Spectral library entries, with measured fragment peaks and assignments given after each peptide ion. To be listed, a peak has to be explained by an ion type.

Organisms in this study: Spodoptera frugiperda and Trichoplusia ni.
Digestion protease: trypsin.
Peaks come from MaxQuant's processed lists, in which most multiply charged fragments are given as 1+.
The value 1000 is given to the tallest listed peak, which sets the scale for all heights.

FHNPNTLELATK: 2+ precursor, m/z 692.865
110.07;819(H immonium) 120.08;216(F immonium)
129.10;224(y1-18) 130.09;117(y1-17)
147.11;209(y1) 212.10;51(internal NP)
248.16;131(y2) 252.11;133(internal HN)
257.14;257(a2) 285.13;1000(b2)
313.15;71(internal PNT) 319.20;63(y3)
399.18;281(b3) 432.28;90(y4)
555.28;90(internal PNTLE) 561.33;63(y5)
674.41;59(y6) 953.45;53(b8)
968.54;43(y9-18) 1100.60;132(y10)
1237.65;57(y11)
Probability: 0.99

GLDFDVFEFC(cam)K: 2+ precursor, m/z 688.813
120.08;444(F immonium) 129.10;149(y1-18)
130.09;107(y1-17) 133.04;59(C(cam) immonium)
143.12;1000(a2) 147.11;185(y1)
171.11;423(b2) 187.11;59(internal DV-28)
201.12;71(internal LD-28) 215.10;64(internal DV)
229.12;69(internal LD) 235.11;287(internal DF-28)
263.10;143(internal DF) 277.12;185(internal FE)
286.14;318(b3) 289.13;68(y2-18)
307.14;425(y2) 308.11;105(internal FC(cam))
362.17;65(internal FDV) 378.13;178(internal DFD)
424.19;51(internal FEF) 454.21;359(y3)
491.21;61(internal LDFD) 565.25;91(y4-18)
583.25;147(y4) 730.32;291(y5)
829.39;140(y6) 944.42;168(y7)
1091.49;49(y8) 1206.52;94(y9)
Probability: 0.99

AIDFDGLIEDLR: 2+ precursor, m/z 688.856
120.08;311(F immonium) 157.13;1000(a2)
158.09;47(y1-17) 175.12;206(y1)
185.13;354(b2) 201.12;79(internal ID-28)
229.12;113(internal ID) 235.11;246(internal DF-28)
243.13;38(internal IE) 263.11;56(internal DF)
286.14;43(internal DGL) 288.20;684(y2)
300.16;340(b3) 386.21;43(y3-17)
403.23;70(y3) 532.27;91(y4)
645.36;158(y5) 758.45;48(y6)
815.46;457(y7) 912.49;31(y8-18)
913.47;58(y8-17) 930.49;488(y8)
1077.56;242(y9) 1174.58;52(y10-18)
1192.59;294(y10)
Probability: 0.99